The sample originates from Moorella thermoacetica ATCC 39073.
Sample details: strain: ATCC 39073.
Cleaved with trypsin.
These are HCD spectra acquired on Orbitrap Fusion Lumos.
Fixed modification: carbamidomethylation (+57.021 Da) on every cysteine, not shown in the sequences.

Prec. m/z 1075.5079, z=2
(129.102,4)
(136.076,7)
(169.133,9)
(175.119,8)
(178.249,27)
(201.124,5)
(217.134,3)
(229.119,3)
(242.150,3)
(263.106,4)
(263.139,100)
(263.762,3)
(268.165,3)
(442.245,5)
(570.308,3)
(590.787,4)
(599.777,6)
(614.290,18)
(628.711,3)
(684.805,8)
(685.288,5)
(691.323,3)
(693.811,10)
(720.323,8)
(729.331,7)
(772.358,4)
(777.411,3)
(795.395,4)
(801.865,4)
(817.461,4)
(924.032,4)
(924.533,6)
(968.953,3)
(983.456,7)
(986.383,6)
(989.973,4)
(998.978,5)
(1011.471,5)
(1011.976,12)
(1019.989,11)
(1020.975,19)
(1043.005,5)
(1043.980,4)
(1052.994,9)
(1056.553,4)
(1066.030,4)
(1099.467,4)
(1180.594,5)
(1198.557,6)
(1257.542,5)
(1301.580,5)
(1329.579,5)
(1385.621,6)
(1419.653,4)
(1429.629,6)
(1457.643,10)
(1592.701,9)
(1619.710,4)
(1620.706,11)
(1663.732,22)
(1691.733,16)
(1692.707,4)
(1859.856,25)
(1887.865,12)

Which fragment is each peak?
y(2) = 263.14; b(6) = 614.29; b(18) = 1691.73; b(20) = 1887.87; b(17) = 1620.71; b(15)²⁺ = 693.81; b(16) = 1457.64; b(15)-H2O²⁺ = 684.81; b(16)-H2O²⁺ = 720.32; b(10) = 983.46; b(16)²⁺ = 729.33; imm Y = 136.08; b(13) = 1198.56; b(13)²⁺ = 599.78; b(14) = 1329.58; b(4) = 442.25; b(15)-NH3²⁺ = 685.29; b(8) = 772.36; int. APV = 268.17

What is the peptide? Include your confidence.
- RVGEGDTGPNTGGMGAYAPVPF | secure

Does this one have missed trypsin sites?
No cut occurred after R1, so the count is 1.

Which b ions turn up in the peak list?
b4, b6, b8, b10, b13, b14, b15, b16, b17, b18 and b20.